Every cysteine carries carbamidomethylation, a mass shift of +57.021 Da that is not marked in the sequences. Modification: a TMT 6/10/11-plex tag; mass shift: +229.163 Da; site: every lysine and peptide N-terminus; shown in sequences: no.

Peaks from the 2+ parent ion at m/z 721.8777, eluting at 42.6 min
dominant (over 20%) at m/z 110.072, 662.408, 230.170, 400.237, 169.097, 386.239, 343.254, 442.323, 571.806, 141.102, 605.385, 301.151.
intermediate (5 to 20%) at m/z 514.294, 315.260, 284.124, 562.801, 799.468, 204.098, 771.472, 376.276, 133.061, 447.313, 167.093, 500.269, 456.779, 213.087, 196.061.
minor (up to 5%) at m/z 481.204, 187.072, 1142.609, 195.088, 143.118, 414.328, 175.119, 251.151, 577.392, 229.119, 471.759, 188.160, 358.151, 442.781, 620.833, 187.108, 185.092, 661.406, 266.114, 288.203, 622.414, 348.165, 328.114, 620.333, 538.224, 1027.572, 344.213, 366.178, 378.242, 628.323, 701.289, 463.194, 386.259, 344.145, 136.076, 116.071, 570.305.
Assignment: IVYGHLDDPAN
Match probability: 0.99
Elemental formula: C62[13C]4H100N15[15N]O20 | Calculated mass: 1441.7404 Da | Bonds covered: 10 of 10 | Protein match: Aconitate hydratase, mitochondrial (Aco2, Q99KI0) | Position in protein: 69-79 | Organism: Mus musculus
Fragment matches:
- immonium H, 110.072
- y_1, 133.061
- immonium Y, 136.076
- int(PA-CO), 141.102
- int(GH-CO), 167.093
- int(PA), 169.097
- int(DP-CO), 185.092
- y_2-NH3, 187.072
- int(GH), 195.088
- y_2, 204.098
- int(DP), 213.087
- int(LD), 229.119
- cleaved tag, 230.170
- int(HL), 251.151
- y_3-NH3, 284.124
- y_3, 301.151
- a_1, 315.260
- int(DDP), 328.114
- b_1, 343.254
- int(LDD), 344.145
- int(YGH), 358.151
- int(HLD), 366.178
- b_5^2, 400.237
- a_2, 414.328
- b_2, 442.323
- b_6^2, 456.779
- int(HLDD), 481.204
- b_7^2, 514.294
- b_8-H2O^2, 562.801
- b_8^2, 571.806
- a_3, 577.392
- b_3, 605.385
- b_9^2, 620.333
- b_9^2 iso1, 620.833
- b_4, 662.408
- a_5, 771.472
- b_5, 799.468
- b_7, 1027.572
- b_8, 1142.609

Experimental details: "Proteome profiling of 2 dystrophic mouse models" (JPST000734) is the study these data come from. Organism: Mus musculus. Conditions of this sample: strain: C57BL/6 background; material: tibialis anterior muscle; health: mixed: healthy and Duchenne muscular dystrophy models; time: 16 weeks of age; multiplexed genotypes: wild type, mdx, mdx52 (3 mice each); fraction: IEF fraction 24. The proteins underwent trypsin digestion. Precursors were fragmented using HCD; instrument: Q Exactive.